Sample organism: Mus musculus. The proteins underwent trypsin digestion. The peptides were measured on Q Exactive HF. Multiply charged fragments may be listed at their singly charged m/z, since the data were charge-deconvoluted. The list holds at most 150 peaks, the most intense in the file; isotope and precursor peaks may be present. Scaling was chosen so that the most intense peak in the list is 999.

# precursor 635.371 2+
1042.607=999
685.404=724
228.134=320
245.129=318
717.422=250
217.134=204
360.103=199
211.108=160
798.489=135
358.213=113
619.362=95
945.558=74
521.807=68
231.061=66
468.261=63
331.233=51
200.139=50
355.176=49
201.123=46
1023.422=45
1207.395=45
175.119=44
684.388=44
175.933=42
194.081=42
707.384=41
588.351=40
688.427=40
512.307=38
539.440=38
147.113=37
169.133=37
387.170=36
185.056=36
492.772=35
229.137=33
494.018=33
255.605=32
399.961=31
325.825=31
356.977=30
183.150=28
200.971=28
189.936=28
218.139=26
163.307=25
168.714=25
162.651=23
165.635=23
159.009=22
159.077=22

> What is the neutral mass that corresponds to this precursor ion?
1268.727 Da, obtained as 2 × (m/z − 1.00728).

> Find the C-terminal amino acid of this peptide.
That is lysine (K).

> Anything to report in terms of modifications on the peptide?
No, there is none to report.

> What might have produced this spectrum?
VQPFLPAWLAK
Confidence in the match: very strong, 99%

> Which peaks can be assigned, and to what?
y1	147.113
y3	331.233
y5	588.351
y6	685.404
y7	798.489
y8	945.558
y9	1042.607
y9++	521.807
b2	228.134
y2-NH3	201.123
b2-NH3	211.108
a2	200.139
int PF-CO	217.134
int PF	245.129
int PAW	355.176
int PFL	358.213
int LPAW	468.261
int PF-CO iso1	218.139
b2 iso1	229.137

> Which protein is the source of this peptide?
ATP-dependent RNA helicase DDX51 (Ddx51, Q6P9R1), residues 146 to 156.

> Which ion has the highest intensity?
m/z 1042.607: y9, the last 9 residues (PFLPAWLAK), charge 1+.